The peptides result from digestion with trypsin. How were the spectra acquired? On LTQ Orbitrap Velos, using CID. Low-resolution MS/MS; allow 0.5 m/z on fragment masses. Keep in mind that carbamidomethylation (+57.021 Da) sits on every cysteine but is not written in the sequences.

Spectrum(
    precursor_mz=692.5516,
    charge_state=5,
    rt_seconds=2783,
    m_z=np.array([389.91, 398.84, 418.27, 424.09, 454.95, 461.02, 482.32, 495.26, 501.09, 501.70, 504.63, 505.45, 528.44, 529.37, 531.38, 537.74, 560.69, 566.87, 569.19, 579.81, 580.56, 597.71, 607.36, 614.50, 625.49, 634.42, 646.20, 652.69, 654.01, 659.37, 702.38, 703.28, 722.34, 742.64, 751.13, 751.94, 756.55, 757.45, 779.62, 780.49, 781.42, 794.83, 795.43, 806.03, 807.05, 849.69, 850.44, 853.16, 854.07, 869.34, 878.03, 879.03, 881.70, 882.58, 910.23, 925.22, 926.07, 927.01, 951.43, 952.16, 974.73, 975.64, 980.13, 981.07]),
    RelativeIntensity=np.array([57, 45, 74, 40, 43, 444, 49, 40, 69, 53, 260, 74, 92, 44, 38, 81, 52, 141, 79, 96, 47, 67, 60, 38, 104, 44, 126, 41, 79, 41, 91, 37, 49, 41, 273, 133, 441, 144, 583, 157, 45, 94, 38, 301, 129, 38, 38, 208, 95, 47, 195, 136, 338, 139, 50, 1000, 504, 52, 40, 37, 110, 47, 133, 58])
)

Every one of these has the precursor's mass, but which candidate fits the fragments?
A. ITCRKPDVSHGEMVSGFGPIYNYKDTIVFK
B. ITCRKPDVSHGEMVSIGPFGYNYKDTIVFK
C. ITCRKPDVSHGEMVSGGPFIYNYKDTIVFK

A
Ion matches (b and y): 31 for A, 21 for B and 25 for C.

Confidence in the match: 99%
Assignments: b4 (531.38); b15+++ (566.87); y5 (607.36); b5 (659.37); y11++ (702.38); y6 (722.34); y12++ (751.13); b6 or b13++ (756.55); y13++ (779.62); b14++ (806.03); y7 (850.44); y14++ (853.16); b16++ (878.03); y15++ (881.70); y16++ (925.22); y17++ (974.73); b18++ (980.13)